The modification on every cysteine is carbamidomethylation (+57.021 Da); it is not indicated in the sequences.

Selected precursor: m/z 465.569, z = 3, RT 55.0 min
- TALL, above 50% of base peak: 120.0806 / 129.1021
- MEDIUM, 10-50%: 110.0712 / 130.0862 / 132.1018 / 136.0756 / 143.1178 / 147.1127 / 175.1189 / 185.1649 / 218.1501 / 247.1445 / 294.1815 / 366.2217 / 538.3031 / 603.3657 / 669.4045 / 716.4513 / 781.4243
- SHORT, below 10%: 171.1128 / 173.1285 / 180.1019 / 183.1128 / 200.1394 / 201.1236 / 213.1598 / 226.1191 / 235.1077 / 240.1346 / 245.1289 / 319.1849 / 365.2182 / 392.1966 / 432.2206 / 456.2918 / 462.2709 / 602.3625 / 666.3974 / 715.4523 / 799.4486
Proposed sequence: KYGIPMCIDAAR
Chance of being right: 0.90
Other candidates: none close
PTMs: only the fixed ones
Chemical formula: C60H99N17O17S2
Calculated mass: 1393.6846 Da
Backbone bonds with an ion: 3 of 11
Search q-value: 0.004
Stretches of unproven order: K1-I4, P5-I8, D9-A11
Fragment assignments: 136.0756 = Y immonium; 175.1189 = y1; 432.2206 = y4; 462.2709 = b4

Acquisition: Digestion enzyme: trypsin. The instrument in this experiment was Orbitrap Exploris 480; ions were fragmented by HCD.